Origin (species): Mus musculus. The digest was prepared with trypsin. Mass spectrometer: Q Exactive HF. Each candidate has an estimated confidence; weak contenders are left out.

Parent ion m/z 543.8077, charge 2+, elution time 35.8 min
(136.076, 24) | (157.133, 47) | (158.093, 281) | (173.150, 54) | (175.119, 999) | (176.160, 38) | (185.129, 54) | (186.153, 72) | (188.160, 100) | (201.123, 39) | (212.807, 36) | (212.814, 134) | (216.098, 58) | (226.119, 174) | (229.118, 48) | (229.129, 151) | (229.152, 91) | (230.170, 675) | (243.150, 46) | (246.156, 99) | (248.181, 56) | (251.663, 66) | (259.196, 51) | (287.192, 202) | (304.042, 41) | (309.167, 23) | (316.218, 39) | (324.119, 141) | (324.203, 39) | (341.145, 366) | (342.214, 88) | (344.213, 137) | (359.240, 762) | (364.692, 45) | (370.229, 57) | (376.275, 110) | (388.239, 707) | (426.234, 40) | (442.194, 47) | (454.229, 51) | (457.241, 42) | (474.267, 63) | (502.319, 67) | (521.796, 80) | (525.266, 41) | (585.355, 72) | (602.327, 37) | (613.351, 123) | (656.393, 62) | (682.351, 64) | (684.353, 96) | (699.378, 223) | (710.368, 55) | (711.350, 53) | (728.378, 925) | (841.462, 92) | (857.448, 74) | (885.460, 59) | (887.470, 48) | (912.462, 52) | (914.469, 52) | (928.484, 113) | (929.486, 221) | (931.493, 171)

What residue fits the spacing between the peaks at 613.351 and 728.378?
Peak-to-peak difference 115.027; matches aspartate (D), residue mass 115.027.

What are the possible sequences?
[TMT6plex]-GTPQDLAR 99%

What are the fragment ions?
157.133  internal LA-CO
158.093  y_1-NH3
175.119  y_1
185.129  internal LA
201.123  internal DL-CO
226.119  internal PQ
229.118  internal DL
229.129  y_2-NH3
230.170  intact tag
246.156  y_2
259.196  a_1
287.192  b_1
341.145  internal PQD
342.214  y_3-NH3
359.240  y_3
370.229  b_2-H2O
388.239  b_2
442.194  internal TPQD
454.229  internal PQDL
457.241  y_4-NH3
474.267  y_4
525.266  internal PQDLA
585.355  a_4
602.327  y_5
613.351  b_4
682.351  y_6-NH3
699.378  y_6
710.368  b_5-H2O
711.350  b_5-NH3
728.378  b_5
841.462  b_6

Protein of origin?
Talin-1 (Tln1, P26039), residues 1262 to 1269.

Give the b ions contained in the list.
b1, b2, b4, b5 and b6.